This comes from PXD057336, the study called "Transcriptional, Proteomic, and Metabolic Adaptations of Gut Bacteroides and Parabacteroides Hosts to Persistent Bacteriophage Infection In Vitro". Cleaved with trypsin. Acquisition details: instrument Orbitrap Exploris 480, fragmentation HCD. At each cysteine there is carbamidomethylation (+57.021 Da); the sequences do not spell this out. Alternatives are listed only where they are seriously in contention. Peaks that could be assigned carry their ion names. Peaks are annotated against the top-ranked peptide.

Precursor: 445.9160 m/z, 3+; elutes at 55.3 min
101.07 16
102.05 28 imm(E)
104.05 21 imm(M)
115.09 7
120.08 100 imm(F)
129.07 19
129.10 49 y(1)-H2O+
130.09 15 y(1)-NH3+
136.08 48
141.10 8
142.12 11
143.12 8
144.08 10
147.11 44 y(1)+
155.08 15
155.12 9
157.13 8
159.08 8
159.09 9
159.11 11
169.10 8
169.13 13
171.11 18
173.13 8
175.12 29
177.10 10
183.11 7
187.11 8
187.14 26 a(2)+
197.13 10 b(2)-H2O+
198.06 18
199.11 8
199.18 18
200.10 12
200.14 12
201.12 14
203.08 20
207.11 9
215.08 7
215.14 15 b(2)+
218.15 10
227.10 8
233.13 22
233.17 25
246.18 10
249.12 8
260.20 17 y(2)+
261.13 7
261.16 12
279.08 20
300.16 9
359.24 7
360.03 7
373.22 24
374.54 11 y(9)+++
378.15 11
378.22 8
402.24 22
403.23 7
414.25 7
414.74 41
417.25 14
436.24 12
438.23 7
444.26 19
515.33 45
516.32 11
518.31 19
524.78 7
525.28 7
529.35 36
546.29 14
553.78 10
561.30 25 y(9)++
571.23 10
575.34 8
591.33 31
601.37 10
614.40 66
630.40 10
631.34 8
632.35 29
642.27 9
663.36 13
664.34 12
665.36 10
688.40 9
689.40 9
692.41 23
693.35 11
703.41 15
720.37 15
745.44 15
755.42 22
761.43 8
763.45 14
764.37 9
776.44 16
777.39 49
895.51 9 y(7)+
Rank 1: ITPEKVNFM[Oxidation]LK
Est. probability: 0.90
Mods: oxidation on M9 | Error: -0.5 ppm | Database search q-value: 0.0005 | Measured neutral mass: 1334.726 Da | Order not shown by the fragments: I1-T2, P3-E4, K5-M9
Probably mixed in: TGDPAEAFEAAQK/3 at m/z 445.55, with 159.08 b(2)+, 417.25 y(4)+, 546.29 y(5)+, 571.23 b(6)+, 642.27 b(7)+, 693.35 y(6)+